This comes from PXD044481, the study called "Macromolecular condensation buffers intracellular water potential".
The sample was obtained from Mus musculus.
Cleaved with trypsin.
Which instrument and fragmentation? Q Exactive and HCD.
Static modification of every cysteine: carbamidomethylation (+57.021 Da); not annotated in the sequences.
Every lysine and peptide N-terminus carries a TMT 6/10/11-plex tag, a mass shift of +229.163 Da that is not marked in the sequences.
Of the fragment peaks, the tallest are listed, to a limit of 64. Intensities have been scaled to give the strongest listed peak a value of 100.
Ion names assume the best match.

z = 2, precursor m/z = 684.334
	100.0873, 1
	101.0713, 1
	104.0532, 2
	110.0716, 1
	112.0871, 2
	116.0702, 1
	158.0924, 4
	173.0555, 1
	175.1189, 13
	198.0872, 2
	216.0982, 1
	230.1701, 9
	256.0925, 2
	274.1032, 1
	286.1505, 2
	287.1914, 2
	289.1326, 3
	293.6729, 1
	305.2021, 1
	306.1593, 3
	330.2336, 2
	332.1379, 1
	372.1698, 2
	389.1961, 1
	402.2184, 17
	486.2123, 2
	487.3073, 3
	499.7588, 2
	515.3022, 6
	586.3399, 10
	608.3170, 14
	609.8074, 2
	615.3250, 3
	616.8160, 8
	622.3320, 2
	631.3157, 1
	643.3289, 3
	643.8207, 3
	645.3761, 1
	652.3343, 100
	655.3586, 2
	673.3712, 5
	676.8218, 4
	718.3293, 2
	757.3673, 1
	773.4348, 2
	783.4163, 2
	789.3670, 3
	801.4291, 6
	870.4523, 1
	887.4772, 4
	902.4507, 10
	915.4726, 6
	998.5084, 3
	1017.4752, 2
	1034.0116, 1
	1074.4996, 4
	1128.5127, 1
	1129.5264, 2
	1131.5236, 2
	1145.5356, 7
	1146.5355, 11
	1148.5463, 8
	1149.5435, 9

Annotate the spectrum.
652.3343 prec-CH4SO 2+ | 402.2184 b2 | 175.1189 y1 | 902.4507 y8-CH4SO | 586.3399 b4 | 230.1701 whole tag | 515.3022 b3 | 915.4726 b7 | 801.4291 b6 | 673.3712 b5 | 887.4772 a7 | 158.0924 y1-NH3 | 789.3670 y7-CH4SO | 306.1593 y2 | 289.1326 y2-NH3 | 998.5084 b8-CH4SO | 487.3073 a3 | 718.3293 y6-CH4SO | 287.1914 b1 | 112.0871 imm(R-NH3) | 104.0532 imm(M) | 773.4348 a6 | 655.3586 b5-H2O | 1017.4752 y9-CH4SO | 783.4163 b6-H2O | 101.0713 imm(Q) | 645.3761 a5 | 389.1961 y3-CH4SO

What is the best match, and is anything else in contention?
GDIASQNM(+15.99)MR [98%]

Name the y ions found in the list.
y1 and y2.

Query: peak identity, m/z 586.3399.
m/z 586.3399 is b4: the first 4 residues (GDIA), charge 1+.